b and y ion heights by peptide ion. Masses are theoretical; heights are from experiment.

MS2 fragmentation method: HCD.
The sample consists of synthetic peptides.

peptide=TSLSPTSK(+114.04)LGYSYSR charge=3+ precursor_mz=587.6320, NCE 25
175.119 2 y1
189.087 22 b2
262.151 3 y2
302.171 5 b3
338.158 2 y5(2+)
389.203 13 b4
423.211 1 y7(2+)
425.214 5 y3
458.740 1 b8(2+)
512.246 17 y4
515.282 1 b9(2+)
544.280 3 y8(2+)
587.304 8 b6
587.796 7 y9(2+)
638.320 5 y10(2+)
668.841 1 b12(2+)
674.336 1 b7
675.310 12 y5
686.846 100 y11(2+)
730.362 63 y12(2+)
732.331 44 y6
786.904 27 y13(2+)
830.420 8 y14(2+)
845.415 13 y7
916.473 3 b8
1086.579 1 b10
1087.553 2 y8
1174.585 3 y9
1275.633 1 y10

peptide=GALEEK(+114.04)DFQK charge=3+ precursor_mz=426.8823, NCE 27
129.066 79 b2
147.113 69 y1
242.150 28 b3
275.171 20 y2
371.193 9 b4
390.206 19 y5(2+)
422.240 59 y3
454.727 25 y6(2+)
500.235 3 b5
519.249 49 y7(2+)
537.267 90 y4
575.791 100 y8(2+)
611.309 4 y9(2+)
779.405 42 y5
857.400 2 b7
908.447 77 y6
1004.468 8 b8
1037.490 31 y7

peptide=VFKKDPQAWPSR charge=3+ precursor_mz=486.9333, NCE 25
247.144 13 b2
359.204 57 y3
421.219 100 y7(2+)
457.758 9 b8(2+)
542.780 17 y9(2+)
545.283 26 y4
550.798 17 b9(2+)
606.828 87 y10(2+)
616.320 30 y5
618.361 43 b5
680.362 39 y11(2+)
841.432 9 y7

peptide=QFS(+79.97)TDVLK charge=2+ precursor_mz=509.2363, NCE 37
147.113 100 y1
260.197 52 y2
359.265 21 y3
474.292 23 y4
575.340 7 y5
742.338 2 y6

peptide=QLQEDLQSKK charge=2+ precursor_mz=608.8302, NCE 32
147.113 64 y1
242.150 54 b2
275.208 22 y2
362.240 46 y3
370.208 10 b3
488.259 18 y8(2+)
490.298 21 y4
535.777 9 b9(2+)
544.801 18 y9(2+)
603.382 57 y5
614.278 13 b5
718.409 60 y6
847.452 100 y7
975.511 98 y8
1088.595 20 y9

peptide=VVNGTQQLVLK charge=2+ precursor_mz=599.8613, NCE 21
147.113 13 y1
199.144 54 b2
260.197 19 y2
313.187 17 b3
359.265 9 y3
370.208 4 b4
443.771 2 y8(2+)
471.256 4 b5
472.349 6 y4
500.793 100 y9(2+)
550.327 20 y10(2+)
599.315 29 b6
727.373 3 b7
728.466 13 y6
829.514 9 y7
840.457 6 b8
886.536 32 y8
939.526 11 b9
1000.579 100 y9
1052.610 7 b10
1099.647 2 y10

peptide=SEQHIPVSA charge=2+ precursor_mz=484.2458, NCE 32
177.087 96 y2
217.082 6 b2
276.155 1 y3
298.145 4 b5(2+)
345.140 2 b3
346.672 16 b6(2+)
373.208 8 y4
396.206 1 b7(2+)
439.722 4 b8(2+)
482.199 62 b4
595.283 100 b5
692.336 12 b6
791.405 21 b7
878.437 1 b8

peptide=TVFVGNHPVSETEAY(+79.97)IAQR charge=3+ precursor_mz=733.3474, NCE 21
175.119 1 y1
201.123 21 b2
303.178 4 y2
348.192 8 b3
374.215 3 y3
401.186 3 y6(2+)
447.260 3 b4
465.708 1 y7(2+)
487.299 3 y4
516.232 4 y8(2+)
634.817 4 b12(2+)
699.338 6 b13(2+)
722.329 2 y12(2+)
730.328 8 y5
734.857 3 b14(2+)
801.365 12 y6
847.880 4 y14(2+)
856.372 5 b15(2+)
876.391 24 y15(2+)
912.914 3 b16(2+)
925.925 21 y16(2+)
930.408 3 y7
948.432 2 b17(2+)
999.459 100 y17(2+)
1031.456 1 y8
1167.579 1 b11
1268.627 3 b12

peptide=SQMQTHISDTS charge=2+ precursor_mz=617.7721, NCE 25
104.052 2 imm M
106.050 6 y1
207.098 23 y2
216.098 100 b2
322.124 3 y3
347.138 11 b3
409.157 3 y4
475.197 3 b4
510.227 6 y9(2+)
514.727 14 b9(2+)
522.241 4 y5
565.251 30 b10(2+)
574.256 4 y10(2+)
576.245 3 b5
659.299 8 y6
713.304 10 b6
760.347 18 y7
826.388 16 b7
888.406 25 y8
913.420 15 b8
1019.446 90 y9
1028.447 31 b9
1129.494 6 b10